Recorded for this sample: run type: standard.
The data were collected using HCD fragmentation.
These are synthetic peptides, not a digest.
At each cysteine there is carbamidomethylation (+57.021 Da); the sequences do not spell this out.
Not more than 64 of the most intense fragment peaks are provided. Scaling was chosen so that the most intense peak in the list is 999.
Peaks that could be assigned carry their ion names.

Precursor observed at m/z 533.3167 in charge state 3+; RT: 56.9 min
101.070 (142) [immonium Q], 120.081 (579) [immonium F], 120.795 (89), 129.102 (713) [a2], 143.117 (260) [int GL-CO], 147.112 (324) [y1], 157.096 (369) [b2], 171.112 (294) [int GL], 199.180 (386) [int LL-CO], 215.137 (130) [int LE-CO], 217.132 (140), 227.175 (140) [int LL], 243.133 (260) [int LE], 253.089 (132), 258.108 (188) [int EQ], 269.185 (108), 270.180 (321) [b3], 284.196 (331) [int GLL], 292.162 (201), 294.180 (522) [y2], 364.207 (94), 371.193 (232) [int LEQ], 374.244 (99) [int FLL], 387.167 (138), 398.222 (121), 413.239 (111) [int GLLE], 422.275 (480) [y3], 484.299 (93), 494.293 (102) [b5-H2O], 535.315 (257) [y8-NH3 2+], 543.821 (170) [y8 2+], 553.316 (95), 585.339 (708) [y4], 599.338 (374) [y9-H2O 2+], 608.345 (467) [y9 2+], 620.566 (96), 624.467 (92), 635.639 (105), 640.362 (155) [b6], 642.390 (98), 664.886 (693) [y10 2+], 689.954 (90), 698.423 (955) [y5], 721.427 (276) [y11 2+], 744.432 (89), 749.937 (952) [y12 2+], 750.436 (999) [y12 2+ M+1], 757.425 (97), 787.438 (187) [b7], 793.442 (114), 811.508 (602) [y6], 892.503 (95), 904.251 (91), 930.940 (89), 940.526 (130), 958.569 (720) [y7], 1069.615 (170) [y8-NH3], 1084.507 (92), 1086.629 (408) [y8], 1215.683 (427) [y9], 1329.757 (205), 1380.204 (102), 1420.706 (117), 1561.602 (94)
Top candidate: VGLLEQFLLYKFK [99%]
Chemical formula: C80H124N16O18
Bonds covered: 12 of 12
Measured neutral mass: 1596.928 Da
Stretches of unproven order: none